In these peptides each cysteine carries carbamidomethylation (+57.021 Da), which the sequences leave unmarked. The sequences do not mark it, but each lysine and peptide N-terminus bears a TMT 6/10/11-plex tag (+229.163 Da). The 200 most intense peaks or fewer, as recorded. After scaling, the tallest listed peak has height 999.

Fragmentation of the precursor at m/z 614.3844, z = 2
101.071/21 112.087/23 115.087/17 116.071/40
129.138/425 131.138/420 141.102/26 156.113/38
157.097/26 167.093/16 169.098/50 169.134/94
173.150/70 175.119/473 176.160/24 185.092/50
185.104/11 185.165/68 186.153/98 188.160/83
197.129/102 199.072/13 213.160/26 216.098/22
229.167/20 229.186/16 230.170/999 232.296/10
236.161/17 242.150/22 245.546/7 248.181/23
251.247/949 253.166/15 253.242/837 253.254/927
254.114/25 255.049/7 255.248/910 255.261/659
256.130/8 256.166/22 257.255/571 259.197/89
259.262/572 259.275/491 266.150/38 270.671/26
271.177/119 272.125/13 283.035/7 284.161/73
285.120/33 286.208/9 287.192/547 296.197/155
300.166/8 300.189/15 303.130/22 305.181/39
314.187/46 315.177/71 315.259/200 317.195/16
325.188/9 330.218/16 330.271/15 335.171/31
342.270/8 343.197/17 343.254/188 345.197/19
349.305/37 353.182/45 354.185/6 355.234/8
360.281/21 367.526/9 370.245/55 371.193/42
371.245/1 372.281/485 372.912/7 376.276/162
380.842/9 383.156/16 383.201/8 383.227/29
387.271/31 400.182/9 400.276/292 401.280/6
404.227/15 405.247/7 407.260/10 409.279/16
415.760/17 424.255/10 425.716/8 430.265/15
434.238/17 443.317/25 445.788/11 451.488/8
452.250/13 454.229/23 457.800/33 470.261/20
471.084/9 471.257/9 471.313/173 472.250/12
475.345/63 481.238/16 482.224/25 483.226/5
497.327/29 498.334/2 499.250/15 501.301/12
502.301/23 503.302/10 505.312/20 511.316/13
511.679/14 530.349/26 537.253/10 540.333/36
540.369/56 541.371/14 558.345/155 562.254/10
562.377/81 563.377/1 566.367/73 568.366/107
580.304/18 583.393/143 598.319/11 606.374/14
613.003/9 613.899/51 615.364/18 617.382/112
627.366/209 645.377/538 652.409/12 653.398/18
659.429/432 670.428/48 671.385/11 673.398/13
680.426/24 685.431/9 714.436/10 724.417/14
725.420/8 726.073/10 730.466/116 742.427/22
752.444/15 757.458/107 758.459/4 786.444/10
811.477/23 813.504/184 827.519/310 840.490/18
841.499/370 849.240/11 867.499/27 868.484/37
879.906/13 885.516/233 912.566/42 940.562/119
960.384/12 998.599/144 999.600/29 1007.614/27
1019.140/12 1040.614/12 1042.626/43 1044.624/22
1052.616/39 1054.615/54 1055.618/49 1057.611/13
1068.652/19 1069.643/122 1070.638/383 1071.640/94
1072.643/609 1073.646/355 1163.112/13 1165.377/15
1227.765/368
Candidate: LQSSPVVIR (99%)
Modifications: only the fixed ones
Formula: C52[13C]4H99N14[15N]O15
Theoretical neutral mass: 1226.7550 Da
Precursor mass error: -0.6 ppm
Share of listed intensity explained: 31%
Cleavages seen: 8 of 8
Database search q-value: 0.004
Protein match: Uncharacterized protein (MGAL_10B016888, A0A8B6EW25)
Protein positions: 82-90
Observed mass: 1226.754 Da
Order not shown by the fragments: none
Peak assignments: 101.071 = imm. Q; 112.087 = imm. R-NH3; 129.138 = reporter; 131.138 = reporter; 175.119 = y1+; 230.170 = tag ion; 271.177 = y2-NH3+; 315.259 = a1+; 343.254 = b1+; 370.245 = y3-NH3+; 371.245 = y3-NH3+ isotope; 387.271 = y3+; 443.317 = a2+; 471.313 = b2+; 530.349 = a3+; 540.333 = b3-H2O+; 558.345 = b3+; 566.367 = y5-NH3+; 583.393 = y5+; 617.382 = a4+; 627.366 = b4-H2O+; 645.377 = b4+; 652.409 = y6-H2O+; 653.398 = y6-NH3+; 670.428 = y6+; 714.436 = a5+; 724.417 = b5-H2O+; 725.420 = b5-H2O+ isotope; 742.427 = b5+; 757.458 = y7+; 758.459 = y7+ isotope; 813.504 = a6+; 841.499 = b6+; 867.499 = y8-H2O+; 868.484 = y8-NH3+; 885.516 = y8+; 912.566 = a7+; 940.562 = b7+; 1227.765 = prec+

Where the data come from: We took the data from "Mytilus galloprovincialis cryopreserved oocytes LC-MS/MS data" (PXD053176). Sample: Mytilus galloprovincialis. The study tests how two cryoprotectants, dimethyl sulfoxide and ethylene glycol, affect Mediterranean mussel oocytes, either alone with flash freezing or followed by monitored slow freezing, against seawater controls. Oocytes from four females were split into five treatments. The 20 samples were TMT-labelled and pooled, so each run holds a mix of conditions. Sample conditions: material: oocytes; multiplexed conditions: seawater control, DMSO 1.5 M, ethylene glycol 1.5 M, each cryoprotectant with flash freezing or monitored slow freezing; fraction: 6. The protein sample was treated with trypsin for digestion. What were the spectra measured on? LTQ Orbitrap Elite.